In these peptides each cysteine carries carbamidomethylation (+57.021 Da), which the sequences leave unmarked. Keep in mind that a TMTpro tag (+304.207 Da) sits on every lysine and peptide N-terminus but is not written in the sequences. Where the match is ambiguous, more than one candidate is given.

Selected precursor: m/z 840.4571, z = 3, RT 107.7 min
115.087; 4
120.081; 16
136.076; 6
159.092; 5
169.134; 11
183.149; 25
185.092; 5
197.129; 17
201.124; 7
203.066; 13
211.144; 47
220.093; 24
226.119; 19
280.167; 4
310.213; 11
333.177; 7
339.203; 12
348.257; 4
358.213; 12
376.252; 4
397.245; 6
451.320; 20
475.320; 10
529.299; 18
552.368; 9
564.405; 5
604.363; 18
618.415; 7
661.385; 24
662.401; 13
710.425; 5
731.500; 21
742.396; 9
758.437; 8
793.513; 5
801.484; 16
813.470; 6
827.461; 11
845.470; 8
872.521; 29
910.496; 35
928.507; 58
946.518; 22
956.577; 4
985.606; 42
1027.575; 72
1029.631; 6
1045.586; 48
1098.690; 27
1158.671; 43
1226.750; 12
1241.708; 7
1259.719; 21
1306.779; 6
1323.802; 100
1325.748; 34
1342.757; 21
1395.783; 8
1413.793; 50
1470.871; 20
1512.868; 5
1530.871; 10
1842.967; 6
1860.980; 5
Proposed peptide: AVEGPSTVLTTAVMTDLPVISN - 99%
PTMs: only the fixed ones | Mass error: -1.2 ppm | Intensity explained: 55% | Bonds covered: 14 of 21 | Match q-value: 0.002 | Specificity: one end was not made by the enzyme
Explained peaks:
1027.575 b8-H2O+
928.507 b7-H2O+
1413.793 b12-H2O+
1045.586 b8+
211.144 internal LP
1158.671 b9+
183.149 internal LP-CO
661.385 b4+
220.093 y2+
946.518 b7+
1259.719 b10+
1342.757 b11-H2O+
604.363 b3+
529.299 y5+
197.129 internal PV
203.066 y2-NH3+
169.134 internal PV-CO
827.461 b6-H2O+
310.213 internal LPV
1530.871 b13+
475.320 b2+
845.470 b6+
758.437 b5+
1241.708 b10-H2O+
201.124 internal TV
333.177 y3+
397.245 internal PVIS
1512.868 b13-H2O+
185.092 internal PS
348.257 a1+
376.252 b1+

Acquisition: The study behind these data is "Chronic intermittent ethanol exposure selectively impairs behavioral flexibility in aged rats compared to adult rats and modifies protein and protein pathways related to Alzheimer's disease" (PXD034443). Species of origin: Rattus norvegicus. Sample details: material: hippocampus; time: young adult (8 weeks old at start); tmt mix: ethanol gavage and water gavage rats; fraction: 2. The protein sample was treated with trypsin for digestion. The measurements were made on Q Exactive HF.